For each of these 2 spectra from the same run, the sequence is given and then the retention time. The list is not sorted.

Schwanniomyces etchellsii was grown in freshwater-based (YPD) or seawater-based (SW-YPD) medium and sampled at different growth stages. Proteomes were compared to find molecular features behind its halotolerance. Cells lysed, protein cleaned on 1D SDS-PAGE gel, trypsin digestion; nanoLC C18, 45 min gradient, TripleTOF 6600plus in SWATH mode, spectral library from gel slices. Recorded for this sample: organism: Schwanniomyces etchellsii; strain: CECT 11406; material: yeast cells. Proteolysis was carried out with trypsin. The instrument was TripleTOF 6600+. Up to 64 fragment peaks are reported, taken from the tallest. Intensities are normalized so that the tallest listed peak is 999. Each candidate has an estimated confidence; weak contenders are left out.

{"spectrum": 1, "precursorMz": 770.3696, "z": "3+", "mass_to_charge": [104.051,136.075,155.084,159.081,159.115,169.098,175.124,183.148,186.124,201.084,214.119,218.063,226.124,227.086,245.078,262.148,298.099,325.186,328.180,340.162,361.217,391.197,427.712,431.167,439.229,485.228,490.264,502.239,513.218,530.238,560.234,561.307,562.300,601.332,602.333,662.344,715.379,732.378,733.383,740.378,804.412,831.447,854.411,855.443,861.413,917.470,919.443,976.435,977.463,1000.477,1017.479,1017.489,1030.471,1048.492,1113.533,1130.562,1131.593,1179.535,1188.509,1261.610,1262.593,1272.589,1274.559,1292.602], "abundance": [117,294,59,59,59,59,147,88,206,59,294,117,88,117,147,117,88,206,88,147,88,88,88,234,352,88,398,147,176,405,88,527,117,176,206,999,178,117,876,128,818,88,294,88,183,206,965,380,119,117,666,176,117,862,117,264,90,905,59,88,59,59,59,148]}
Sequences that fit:
* NVGC[Carbamidomethyl]VPINYLMEDAATAEVSR: 0.99
Peak annotations: 104.051 -> M immonium | 136.075 -> Y immonium | 186.124 -> a2 | 201.084 -> int. AE | 214.119 -> b2 | 245.078 -> int. ED | 262.148 -> y2 | 325.186 -> int. PIN | 361.217 -> y3 | 391.197 -> int. INY | 431.167 -> b4 | 490.264 -> y4 | 502.239 -> a5 | 513.218 -> b5-NH3 | 530.238 -> b5 | 561.307 -> y5 | 601.332 -> int. PINYL | 662.344 -> y6 | 715.379 -> y7-H2O | 733.383 -> y7 | 740.378 -> b7 | 804.412 -> y8 | 854.411 -> b8 | 919.443 -> y9 | 1017.479 -> b9 | 1030.471 -> y10-H2O | 1048.492 -> y10 | 1113.533 -> b10-NH3 | 1130.562 -> b10 | 1179.535 -> y11 | 1261.610 -> b11 | 1292.602 -> y12
RT: 32.7 min

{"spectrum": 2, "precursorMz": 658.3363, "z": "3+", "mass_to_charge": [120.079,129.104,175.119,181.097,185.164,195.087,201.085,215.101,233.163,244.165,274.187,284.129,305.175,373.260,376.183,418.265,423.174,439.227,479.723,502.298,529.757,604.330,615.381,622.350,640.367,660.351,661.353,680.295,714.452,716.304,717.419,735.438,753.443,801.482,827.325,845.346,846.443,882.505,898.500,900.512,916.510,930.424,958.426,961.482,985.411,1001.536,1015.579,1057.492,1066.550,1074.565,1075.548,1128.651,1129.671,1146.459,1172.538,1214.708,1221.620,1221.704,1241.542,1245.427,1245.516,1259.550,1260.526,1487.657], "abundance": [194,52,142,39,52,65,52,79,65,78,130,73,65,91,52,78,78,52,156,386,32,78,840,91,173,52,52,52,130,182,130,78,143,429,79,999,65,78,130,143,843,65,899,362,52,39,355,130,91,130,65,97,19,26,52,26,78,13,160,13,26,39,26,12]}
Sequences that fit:
* GHYTEGAELVDSVLEVVR: 0.99
Peak annotations: 175.119 -> y1 | 195.087 -> b2 | 201.085 -> int. AE | 215.101 -> int. VD | 274.187 -> y2 | 373.260 -> y3 | 423.174 -> b8(2+) | 479.723 -> b9(2+) | 502.298 -> y4 | 615.381 -> y5 | 714.452 -> y6 | 716.304 -> b7 | 801.482 -> y7 | 827.325 -> b8-H2O | 845.346 -> b8 | 898.500 -> y8-H2O | 916.510 -> y8 | 930.424 -> a9 | 958.426 -> b9 | 1015.579 -> y9 | 1057.492 -> b10 | 1128.651 -> y10 | 1241.542 -> b12-H2O | 1259.550 -> b12
RT: 34.9 min